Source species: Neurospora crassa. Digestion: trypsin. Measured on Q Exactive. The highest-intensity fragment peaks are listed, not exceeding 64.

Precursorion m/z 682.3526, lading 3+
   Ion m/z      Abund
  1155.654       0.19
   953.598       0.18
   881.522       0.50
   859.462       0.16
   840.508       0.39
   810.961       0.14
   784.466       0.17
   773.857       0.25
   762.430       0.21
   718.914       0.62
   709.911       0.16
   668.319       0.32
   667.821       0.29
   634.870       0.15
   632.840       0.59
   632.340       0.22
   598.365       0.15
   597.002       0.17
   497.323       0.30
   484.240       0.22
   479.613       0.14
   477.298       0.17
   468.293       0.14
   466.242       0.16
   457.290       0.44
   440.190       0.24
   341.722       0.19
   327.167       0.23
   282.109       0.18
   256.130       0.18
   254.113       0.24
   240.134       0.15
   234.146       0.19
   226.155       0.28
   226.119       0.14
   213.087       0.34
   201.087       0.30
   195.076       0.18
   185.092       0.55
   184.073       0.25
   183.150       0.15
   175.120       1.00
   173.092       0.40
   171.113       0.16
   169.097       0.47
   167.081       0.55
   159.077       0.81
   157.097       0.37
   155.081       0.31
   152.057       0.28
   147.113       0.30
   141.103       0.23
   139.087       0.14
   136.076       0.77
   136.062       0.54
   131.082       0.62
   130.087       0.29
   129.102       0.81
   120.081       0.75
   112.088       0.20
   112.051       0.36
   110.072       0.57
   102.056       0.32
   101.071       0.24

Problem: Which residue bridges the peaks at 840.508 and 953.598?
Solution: A residue mass of 113.084, that of leucine or isoleucine (L/I), matches the observed gap of 113.090.

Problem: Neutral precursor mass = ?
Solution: Taking the proton mass 1.00728 off the m/z and then multiplying by 3 gives 2044.036 Da.

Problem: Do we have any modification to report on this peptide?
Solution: Yes. What should be reported: phosphorylation on S4.

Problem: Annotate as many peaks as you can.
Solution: 175.120: y1, 457.290: y4, 341.722: y6²⁺, 840.508: y8, 953.598: y9, 477.298: y9²⁺, 1155.654: y11, 634.870: y12²⁺, 718.914: y14²⁺, 762.430: y15²⁺, 810.961: y16²⁺, 159.077: b2, 468.293: y9-H2O²⁺, 709.911: y14-H2O²⁺, 240.134: b3-H2O, 327.167: b4-H3PO4, 131.082: a2, 256.130: int SPA, 484.240: int PALSD, 112.088: imm. R-NH3

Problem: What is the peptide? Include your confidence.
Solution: SAVS[Phospho]PSPALSDIGTPKPGKR (fairly high)

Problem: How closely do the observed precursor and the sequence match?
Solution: theoretical_mz=682.3524; error=+0.3 ppm.